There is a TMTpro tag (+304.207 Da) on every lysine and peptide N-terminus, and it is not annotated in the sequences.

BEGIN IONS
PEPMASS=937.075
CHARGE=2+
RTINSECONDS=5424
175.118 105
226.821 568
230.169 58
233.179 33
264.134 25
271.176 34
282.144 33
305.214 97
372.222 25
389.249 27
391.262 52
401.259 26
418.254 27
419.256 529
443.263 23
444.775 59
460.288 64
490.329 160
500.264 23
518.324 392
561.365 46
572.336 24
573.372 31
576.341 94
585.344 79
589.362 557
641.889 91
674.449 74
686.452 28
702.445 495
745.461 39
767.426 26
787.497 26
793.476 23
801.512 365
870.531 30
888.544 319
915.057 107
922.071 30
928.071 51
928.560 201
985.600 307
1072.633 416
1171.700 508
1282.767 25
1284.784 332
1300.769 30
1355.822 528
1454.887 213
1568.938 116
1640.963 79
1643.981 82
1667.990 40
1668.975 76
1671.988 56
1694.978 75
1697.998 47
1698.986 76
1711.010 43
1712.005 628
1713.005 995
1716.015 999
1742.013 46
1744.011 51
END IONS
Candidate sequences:
* NVAIVSPTTLLATLR, probability 99%
Mods: only the fixed ones
Molecular formula: C78[13C]7H150N20[15N]2O24
Theoretical neutral mass: 1872.1369 Da
Share of listed intensity explained: 57%
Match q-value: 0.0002
Source protein: DNA recombination protein rmuC (Bd0545, Q6MQC9)
Position in protein: 310-324
Neutral mass: 1872.135 Da
Peaks accounted for:
mz,ion
589.362,b3
419.256,b1
1355.822,y13
1171.700,y11
702.445,b4
1072.633,y10
518.324,b2
801.512,b5
1284.784,y12
888.544,b6
985.600,b7
1454.887,y14
928.560,prec-NH3++
490.329,a2
175.118,y1
305.214,cleaved tag
674.449,a4
460.288,y4
444.775,y8++
391.262,a1
928.071,prec-H2O++
561.365,a3
271.176,y2-NH3
573.372,y5
870.531,b6-H2O
1300.769,b10
686.452,y6
389.249,y3
787.497,y7
372.222,y3-NH3
1282.767,b10-H2O
572.336,b3-NH3
443.263,y4-NH3

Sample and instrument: The sample is from Bdellovibrio bacteriovorus HD100. Conditions of this sample: strain: HD100 and K-12 MG1655; material: cell pellet; genotype: wild type; medium: Ca/HEPES buffer. Protein cleavage by trypsin. Mass spectrometer used: Orbitrap Fusion Lumos.